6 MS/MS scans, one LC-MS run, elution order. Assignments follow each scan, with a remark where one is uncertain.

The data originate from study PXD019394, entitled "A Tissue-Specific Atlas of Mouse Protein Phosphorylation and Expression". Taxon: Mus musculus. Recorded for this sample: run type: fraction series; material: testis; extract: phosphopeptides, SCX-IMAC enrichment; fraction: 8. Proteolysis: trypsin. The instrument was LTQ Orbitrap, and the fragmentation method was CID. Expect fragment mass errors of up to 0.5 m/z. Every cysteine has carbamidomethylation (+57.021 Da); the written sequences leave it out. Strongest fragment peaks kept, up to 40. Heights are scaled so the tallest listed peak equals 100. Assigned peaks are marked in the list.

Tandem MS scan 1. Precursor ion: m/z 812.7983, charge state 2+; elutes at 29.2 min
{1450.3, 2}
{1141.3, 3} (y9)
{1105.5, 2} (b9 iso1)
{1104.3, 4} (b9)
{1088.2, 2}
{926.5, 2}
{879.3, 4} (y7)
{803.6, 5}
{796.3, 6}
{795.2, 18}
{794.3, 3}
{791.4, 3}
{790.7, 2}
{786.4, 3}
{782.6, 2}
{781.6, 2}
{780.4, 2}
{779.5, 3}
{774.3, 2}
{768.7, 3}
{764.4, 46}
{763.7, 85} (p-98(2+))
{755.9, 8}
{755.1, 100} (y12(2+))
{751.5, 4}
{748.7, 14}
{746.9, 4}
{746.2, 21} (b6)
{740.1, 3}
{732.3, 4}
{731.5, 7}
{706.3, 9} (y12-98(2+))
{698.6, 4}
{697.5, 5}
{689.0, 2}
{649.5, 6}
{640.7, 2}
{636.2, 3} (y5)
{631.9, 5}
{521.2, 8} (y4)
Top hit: DNSS(ph)FDKDDSQMR (prob. 0.55) / DNS(ph)SFDKDDSQMR (prob. 0.45)
The doubt is over which residue is modified.
Protein's organism: Mus musculus
Neutral mass: 1623.582 Da

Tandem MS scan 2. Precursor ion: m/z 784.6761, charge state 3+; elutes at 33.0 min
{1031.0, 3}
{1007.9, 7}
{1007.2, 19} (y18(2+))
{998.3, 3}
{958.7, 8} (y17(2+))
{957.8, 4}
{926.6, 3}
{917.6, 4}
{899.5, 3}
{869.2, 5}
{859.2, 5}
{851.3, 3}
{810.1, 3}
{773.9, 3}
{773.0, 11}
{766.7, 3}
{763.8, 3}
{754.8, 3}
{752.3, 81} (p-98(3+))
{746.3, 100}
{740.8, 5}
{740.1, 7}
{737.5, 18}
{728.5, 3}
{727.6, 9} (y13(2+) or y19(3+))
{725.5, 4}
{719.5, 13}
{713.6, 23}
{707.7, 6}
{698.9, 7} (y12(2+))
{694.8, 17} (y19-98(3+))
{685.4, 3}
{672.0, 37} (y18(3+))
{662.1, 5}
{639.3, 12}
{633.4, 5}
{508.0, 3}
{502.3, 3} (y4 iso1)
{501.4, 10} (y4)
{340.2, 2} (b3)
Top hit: ATS(ph)PPHLDGTS(ph)NPESTVPEKK (prob. 0.40) / ATS(ph)PPHLDGT(ph)SNPESTVPEKK (prob. 0.15) / ATS(ph)PPHLDGTSNPES(ph)TVPEKK (prob. 0.10) / AT(ph)SPPHLDGTS(ph)NPESTVPEKK (prob. 0.05) / other (prob. 0.30)
The doubt is over which residue is modified.
Neutral mass: 2351.006 Da

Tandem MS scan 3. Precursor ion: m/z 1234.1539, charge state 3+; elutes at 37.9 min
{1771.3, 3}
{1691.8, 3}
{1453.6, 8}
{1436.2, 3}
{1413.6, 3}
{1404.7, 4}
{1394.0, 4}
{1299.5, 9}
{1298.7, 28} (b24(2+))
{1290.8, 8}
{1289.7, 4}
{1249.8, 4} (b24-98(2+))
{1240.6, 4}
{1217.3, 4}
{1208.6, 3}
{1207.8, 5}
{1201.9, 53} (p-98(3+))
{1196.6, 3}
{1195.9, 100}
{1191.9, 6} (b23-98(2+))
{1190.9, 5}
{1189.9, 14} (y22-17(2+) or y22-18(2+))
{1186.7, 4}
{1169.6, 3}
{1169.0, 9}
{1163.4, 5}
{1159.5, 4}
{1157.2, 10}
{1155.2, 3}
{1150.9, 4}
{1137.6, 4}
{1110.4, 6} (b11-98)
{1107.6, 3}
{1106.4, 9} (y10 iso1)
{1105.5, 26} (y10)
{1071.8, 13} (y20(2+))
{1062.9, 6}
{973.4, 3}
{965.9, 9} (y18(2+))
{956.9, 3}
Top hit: S(ph)QGCHPESSSAPSS(ph)PDALHTDTADPVLGCSEESK (prob. 0.25) / SQGCHPES(ph)SSAPSS(ph)PDALHTDTADPVLGCSEESK (prob. 0.15) / SQGCHPESS(ph)SAPSS(ph)PDALHTDTADPVLGCSEESK (prob. 0.10) / SQGCHPESSS(ph)APSS(ph)PDALHTDTADPVLGCSEESK (prob. 0.10) / other (prob. 0.40)
The doubt is over which residue is modified.
Neutral mass: 3699.440 Da

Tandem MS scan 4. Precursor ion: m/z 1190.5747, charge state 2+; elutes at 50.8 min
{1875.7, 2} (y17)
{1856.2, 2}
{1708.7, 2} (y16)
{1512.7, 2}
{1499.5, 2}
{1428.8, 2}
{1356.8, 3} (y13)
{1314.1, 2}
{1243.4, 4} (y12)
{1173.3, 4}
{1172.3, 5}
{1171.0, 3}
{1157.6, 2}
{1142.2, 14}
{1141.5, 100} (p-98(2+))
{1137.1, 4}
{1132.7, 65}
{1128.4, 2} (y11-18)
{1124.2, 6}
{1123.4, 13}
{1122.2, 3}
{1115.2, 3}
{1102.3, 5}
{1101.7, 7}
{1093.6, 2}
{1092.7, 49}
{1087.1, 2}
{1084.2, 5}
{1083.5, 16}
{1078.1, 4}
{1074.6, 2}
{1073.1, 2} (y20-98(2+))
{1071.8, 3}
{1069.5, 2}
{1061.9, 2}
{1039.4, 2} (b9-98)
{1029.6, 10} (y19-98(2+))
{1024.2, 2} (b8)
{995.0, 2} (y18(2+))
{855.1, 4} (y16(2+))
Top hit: HSS(ph)IS(ph)PVRLPLNSSLGAELSR (prob. 0.75) / HS(ph)SIS(ph)PVRLPLNSSLGAELSR (prob. 0.15)
The doubt is over which residue is modified.
Protein's organism: Mus musculus
Neutral mass: 2379.135 Da

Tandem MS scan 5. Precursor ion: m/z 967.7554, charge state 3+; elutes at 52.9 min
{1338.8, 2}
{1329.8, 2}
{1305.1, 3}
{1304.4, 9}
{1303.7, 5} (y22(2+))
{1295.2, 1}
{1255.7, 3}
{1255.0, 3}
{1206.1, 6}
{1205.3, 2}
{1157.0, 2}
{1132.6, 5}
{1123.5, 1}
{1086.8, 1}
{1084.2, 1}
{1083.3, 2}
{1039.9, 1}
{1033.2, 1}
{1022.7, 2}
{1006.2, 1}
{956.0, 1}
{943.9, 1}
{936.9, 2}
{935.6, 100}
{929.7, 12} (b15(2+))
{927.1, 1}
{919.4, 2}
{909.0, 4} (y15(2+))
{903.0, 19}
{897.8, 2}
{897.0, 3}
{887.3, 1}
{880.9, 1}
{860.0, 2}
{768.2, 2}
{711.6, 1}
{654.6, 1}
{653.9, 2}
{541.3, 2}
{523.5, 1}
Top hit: KS(ph)PVFSDEDS(ph)DLDFDIGKLEQQTK (prob. 0.80) / KS(ph)PVFSDEDSDLDFDIGKLEQQT(ph)K (prob. 0.05) / other (prob. 0.15)
The doubt is over which residue is modified.
Protein's organism: Mus musculus
Neutral mass: 2900.244 Da

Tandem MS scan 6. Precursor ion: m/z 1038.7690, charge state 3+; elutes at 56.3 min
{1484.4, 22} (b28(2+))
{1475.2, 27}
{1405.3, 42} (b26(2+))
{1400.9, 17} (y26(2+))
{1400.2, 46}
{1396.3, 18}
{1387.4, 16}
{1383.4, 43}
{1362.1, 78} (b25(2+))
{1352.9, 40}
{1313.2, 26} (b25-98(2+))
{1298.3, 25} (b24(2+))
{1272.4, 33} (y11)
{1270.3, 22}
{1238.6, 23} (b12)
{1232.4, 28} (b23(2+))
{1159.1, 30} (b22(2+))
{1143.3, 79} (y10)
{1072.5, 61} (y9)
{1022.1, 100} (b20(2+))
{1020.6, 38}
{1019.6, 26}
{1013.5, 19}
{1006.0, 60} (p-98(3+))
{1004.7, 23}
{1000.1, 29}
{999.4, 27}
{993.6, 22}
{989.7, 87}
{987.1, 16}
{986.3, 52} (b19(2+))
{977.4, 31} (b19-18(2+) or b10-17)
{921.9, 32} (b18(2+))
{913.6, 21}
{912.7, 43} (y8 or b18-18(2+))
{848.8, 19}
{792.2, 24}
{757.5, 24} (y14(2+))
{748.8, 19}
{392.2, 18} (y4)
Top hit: RGTGGDS(ph)GPEEDYLSLGAEACNFMQSSAK (prob. 0.45) / RGTGGDSGPEEDYLS(ph)LGAEACNFMQSSAK (prob. 0.20) / RGT(ph)GGDSGPEEDYLSLGAEACNFMQSSAK (prob. 0.20) / RGTGGDSGPEEDY(ph)LSLGAEACNFMQSSAK (prob. 0.10)
The doubt is over which residue is modified.
Protein's organism: Mus musculus
Neutral mass: 3113.285 Da